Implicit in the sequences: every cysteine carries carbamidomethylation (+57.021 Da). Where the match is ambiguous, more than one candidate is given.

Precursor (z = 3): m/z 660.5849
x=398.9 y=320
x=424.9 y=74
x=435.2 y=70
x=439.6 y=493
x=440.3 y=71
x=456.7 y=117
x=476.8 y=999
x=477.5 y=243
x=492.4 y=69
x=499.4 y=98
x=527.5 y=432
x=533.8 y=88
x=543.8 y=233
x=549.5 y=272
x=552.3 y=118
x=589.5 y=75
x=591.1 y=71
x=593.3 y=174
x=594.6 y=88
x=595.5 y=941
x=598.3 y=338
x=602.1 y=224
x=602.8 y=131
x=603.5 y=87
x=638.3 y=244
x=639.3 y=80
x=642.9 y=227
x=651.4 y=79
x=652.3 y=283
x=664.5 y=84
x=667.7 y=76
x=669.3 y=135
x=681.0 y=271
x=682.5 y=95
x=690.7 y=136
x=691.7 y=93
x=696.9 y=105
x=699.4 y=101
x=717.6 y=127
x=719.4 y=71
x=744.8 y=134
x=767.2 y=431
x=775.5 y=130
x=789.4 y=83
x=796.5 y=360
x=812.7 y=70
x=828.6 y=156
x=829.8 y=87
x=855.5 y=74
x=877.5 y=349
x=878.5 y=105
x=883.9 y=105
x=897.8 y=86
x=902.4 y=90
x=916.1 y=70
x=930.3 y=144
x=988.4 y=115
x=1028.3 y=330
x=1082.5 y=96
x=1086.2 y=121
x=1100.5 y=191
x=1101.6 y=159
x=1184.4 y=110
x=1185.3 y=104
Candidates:
* (+42.01)-S(+79.97)DS(+79.97)EEDYRPTAPSAPR: 99%
PTMs: acetylation on the N-terminus, phosphorylation on S1 and phosphorylation on S3
Chemical formula: C75H116N22O37P2
Monoisotopic mass: 1978.7347 Da
Fragment ions:
x=398.9 y=320 <y8²⁺>
x=424.9 y=74 <none>
x=435.2 y=70 <none>
x=439.6 y=493 <none>
x=440.3 y=71 <none>
x=456.7 y=117 <none>
x=476.8 y=999 <y9²⁺>
x=477.5 y=243 <none>
x=492.4 y=69 <none>
x=499.4 y=98 <none>
x=527.5 y=432 <y5>
x=533.8 y=88 <none>
x=543.8 y=233 <b8-H3PO4²⁺>
x=549.5 y=272 <none>
x=552.3 y=118 <none>
x=589.5 y=75 <none>
x=591.1 y=71 <y15³⁺>
x=593.3 y=174 <none>
x=594.6 y=88 <none>
x=595.5 y=941 <none>
x=598.3 y=338 <y6>
x=602.1 y=224 <none>
x=602.8 y=131 <none>
x=603.5 y=87 <none>
x=638.3 y=244 <none>
x=639.3 y=80 <none>
x=642.9 y=227 <b10-H3PO4²⁺>
x=651.4 y=79 <none>
x=652.3 y=283 <b5-H3PO4>
x=664.5 y=84 <none>
x=667.7 y=76 <none>
x=669.3 y=135 <none>
x=681.0 y=271 <none>
x=682.5 y=95 <none>
x=690.7 y=136 <none>
x=691.7 y=93 <none>
x=696.9 y=105 <none>
x=699.4 y=101 <y7>
x=717.6 y=127 <none>
x=719.4 y=71 <none>
x=744.8 y=134 <y13²⁺>
x=767.2 y=431 <b6-H3PO4>
x=775.5 y=130 <none>
x=789.4 y=83 <none>
x=796.5 y=360 <y8>
x=812.7 y=70 <none>
x=828.6 y=156 <y14²⁺>
x=829.8 y=87 <none>
x=855.5 y=74 <none>
x=877.5 y=349 <none>
x=878.5 y=105 <none>
x=883.9 y=105 <none>
x=897.8 y=86 <none>
x=902.4 y=90 <none>
x=916.1 y=70 <none>
x=930.3 y=144 <b7-H3PO4>
x=988.4 y=115 <none>
x=1028.3 y=330 <b7>
x=1082.5 y=96 <none>
x=1086.2 y=121 <none>
x=1100.5 y=191 <none>
x=1101.6 y=159 <none>
x=1184.4 y=110 <b8>
x=1185.3 y=104 <b8+i>

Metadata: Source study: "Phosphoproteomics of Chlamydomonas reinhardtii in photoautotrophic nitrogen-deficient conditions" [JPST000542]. Conditions of this sample: organism: Chlamydomonas reinhardtii; material: cells; medium: photoautotrophic, nitrogen-deficient, air with 5% CO2. Proteins were cut into peptides with trypsin. The spectra were recorded on LTQ Orbitrap. Expect fragment mass errors of up to 0.5 m/z.